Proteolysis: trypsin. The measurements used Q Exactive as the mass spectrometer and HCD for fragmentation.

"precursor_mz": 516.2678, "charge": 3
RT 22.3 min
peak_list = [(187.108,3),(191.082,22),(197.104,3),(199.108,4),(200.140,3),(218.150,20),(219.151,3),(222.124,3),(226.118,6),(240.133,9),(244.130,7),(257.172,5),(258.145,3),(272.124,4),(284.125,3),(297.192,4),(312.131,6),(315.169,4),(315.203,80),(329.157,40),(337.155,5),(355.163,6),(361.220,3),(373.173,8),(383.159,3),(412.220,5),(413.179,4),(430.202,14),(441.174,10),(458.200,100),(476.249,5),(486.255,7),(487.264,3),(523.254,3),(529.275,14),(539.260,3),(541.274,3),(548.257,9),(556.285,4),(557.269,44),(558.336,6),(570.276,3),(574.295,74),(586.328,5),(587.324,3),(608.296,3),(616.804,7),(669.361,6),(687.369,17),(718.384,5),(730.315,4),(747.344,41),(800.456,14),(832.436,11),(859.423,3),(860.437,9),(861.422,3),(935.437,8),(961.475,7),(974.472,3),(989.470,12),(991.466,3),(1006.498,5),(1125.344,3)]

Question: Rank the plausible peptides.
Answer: RGDEVW(kyn)IEKDPAK
Certainty: 90%

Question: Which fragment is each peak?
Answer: [(197.104, "b2-NH3"), (200.140, "y2-H2O"), (218.150, "y2"), (240.133, "internal-EK-H2O"), (244.130, "internal-KD"), (258.145, "internal-EK"), (284.125, "internal-DPA"), (297.192, "y3-H2O"), (312.131, "b3-NH3"), (315.203, "y3"), (329.157, "b3"), (355.163, "internal-EKD-H2O"), (373.173, "internal-EKD"), (412.220, "y4-H2O"), (430.202, "a4"), (441.174, "b4-NH3"), (458.200, "b4"), (486.255, "internal-IEKD"), (529.275, "a5"), (539.260, "b5-H2O"), (557.269, "b5"), (616.804, "b10++"), (669.361, "y6-H2O"), (687.369, "y6"), (730.315, "b6-NH3"), (747.344, "b6"), (800.456, "y7"), (961.475, "a8"), (989.470, "b8")]